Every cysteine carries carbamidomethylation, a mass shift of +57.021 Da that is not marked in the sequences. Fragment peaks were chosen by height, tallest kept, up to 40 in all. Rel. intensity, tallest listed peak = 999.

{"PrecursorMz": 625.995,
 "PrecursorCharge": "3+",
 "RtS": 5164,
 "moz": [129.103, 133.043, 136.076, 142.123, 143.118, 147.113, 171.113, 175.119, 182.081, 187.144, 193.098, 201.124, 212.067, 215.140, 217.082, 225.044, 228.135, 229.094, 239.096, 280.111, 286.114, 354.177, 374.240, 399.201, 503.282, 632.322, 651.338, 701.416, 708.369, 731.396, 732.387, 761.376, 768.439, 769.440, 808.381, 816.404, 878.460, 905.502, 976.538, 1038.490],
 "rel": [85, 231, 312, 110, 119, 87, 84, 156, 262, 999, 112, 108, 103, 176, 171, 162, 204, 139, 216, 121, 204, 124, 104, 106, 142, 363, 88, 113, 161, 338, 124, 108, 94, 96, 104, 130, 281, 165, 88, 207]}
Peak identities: y1+ 147.113, y3+ 374.240, y4+ 503.282, y5+ 632.322, y6+ 731.396, y7+ 878.460, y8+ 1038.490, b2+ 229.094, b3+ 286.114, b4+ 399.201, y1-H2O+ 129.103, b2-NH3+ 212.067, b7-NH3+ 651.338, b8-NH3+ 708.369, int GLG 228.135, immonium C(cam) 133.043
Candidate: NNGIVGLGLCFVEENLK
Estimated probability: 0.99
Chemical formula: C82H134N22O26S
Calculated monoisotopic mass: 1874.9560 Da
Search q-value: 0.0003
Order taken from the database: V5-L9, N15-L16

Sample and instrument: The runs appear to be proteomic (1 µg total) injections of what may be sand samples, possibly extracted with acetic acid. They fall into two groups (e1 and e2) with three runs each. Digest: trypsin. How were the ions fragmented? By HCD.